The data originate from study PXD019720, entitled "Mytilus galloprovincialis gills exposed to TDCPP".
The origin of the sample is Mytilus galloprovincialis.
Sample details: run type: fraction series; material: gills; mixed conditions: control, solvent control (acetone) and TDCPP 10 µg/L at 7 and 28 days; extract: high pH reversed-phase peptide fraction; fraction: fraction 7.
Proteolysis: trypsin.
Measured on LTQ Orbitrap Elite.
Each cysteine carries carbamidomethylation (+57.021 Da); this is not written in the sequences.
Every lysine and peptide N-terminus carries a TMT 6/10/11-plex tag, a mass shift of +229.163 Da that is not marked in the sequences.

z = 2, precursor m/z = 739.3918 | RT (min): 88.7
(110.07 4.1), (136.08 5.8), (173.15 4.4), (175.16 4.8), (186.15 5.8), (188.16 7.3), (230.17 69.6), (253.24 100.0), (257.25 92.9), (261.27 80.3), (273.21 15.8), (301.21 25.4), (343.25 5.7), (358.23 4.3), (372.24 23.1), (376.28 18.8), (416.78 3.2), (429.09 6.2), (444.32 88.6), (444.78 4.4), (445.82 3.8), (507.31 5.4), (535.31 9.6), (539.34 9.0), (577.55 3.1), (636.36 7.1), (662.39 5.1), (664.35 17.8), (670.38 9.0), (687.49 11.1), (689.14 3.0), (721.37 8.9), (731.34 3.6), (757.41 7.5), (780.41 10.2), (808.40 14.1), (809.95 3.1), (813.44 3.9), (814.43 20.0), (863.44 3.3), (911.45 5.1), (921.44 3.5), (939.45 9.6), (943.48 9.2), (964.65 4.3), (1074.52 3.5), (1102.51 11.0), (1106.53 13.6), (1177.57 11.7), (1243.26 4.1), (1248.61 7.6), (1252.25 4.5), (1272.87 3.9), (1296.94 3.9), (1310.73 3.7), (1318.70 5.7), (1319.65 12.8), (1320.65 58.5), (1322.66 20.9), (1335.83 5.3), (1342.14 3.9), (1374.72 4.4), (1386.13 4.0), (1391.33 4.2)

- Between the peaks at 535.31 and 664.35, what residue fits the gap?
  The gap amounts to 129.04; the matching residue is glutamate (E) at residue mass 129.04.

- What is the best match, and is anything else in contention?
  #1 AAYEGSMYK (confidence 99%)

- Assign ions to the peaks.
  Y immonium = 136.08; cleaved tag = 230.17; a1 = 273.21; b1 = 301.21; b2 = 372.24; y1 = 376.28; a3 = 507.31; b3 = 535.31; y2 = 539.34; a4 = 636.36; b4 = 664.35; y3 = 670.38; b5 = 721.37; y4 = 757.41; a6 = 780.41; b6 = 808.40; y5 = 814.43; a7 = 911.45; b7-H2O = 921.44; b7 = 939.45; y6 = 943.48; a8 = 1074.52; b8 = 1102.51; y7 = 1106.53; y8 = 1177.57

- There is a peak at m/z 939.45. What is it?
  It is b7 at m/z 939.45: the first 7 residues (AAYEGSM), charge 1+.